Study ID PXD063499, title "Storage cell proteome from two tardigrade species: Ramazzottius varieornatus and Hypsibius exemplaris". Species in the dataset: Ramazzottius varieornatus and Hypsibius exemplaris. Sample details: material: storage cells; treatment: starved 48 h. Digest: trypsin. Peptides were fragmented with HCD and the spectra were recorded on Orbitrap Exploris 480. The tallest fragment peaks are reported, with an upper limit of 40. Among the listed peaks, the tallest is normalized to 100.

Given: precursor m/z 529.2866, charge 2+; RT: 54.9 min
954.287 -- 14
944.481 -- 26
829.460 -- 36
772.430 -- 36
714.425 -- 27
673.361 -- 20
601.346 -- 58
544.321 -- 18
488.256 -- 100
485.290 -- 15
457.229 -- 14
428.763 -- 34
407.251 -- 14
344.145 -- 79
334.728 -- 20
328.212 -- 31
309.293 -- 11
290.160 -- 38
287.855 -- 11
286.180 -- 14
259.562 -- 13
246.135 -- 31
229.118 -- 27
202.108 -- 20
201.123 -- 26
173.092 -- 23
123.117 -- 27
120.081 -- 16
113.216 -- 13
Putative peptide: LDDLIAQNR - high
Modified residues: none; Bonds covered: 5 of 8; Neutral mass: 1056.559 Da; Stretches of unproven order: A6-R9
Matched peaks:
| m/z | ion |
|---|---|
| 201.123 | a2 |
| 229.118 | b2 |
| 344.145 | b3 |
| 457.229 | b4 |
| 488.256 | y4 |
| 601.346 | y5 |
| 714.425 | y6 |
| 829.460 | y7 |
| 944.481 | y8 |